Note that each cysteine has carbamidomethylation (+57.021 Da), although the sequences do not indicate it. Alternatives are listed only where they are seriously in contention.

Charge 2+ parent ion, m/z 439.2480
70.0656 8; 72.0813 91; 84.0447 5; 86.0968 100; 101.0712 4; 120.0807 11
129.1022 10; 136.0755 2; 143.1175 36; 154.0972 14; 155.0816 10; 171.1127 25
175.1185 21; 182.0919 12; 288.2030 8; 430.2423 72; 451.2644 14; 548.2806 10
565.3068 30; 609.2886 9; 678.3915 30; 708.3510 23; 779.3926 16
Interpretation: QALNYLR
Match probability: 0.98
Modified residues: none
Calculated mass: 876.4818 Da
Precursor error: -0.3 ppm
Explained intensity: 55%
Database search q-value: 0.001
Residues whose order the peaks leave open: Q1-A2
Marked peaks: 86.10 is imm L/I; 430.24 is precursor-H2O(2+); 565.31 is y4; 678.39 is y5; 175.12 is y1; 451.26 is y3; 182.09 is b2-H2O; 548.28 is y4-NH3; 288.20 is y2; 84.04 is imm Q-NH3; 101.07 is a1; 136.08 is imm Y

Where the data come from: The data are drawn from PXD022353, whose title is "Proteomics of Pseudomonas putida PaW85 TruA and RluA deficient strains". Organism of origin: Pseudomonas putida KT2440. The sample: strain: PaW85 (KT2440 isogenic); material: whole cells; genotype: wild type; medium: M9 glucose + casamino acids; time: mid-log phase. Peptides were produced with trypsin as the protease. What were the spectra measured on? LTQ Orbitrap XL.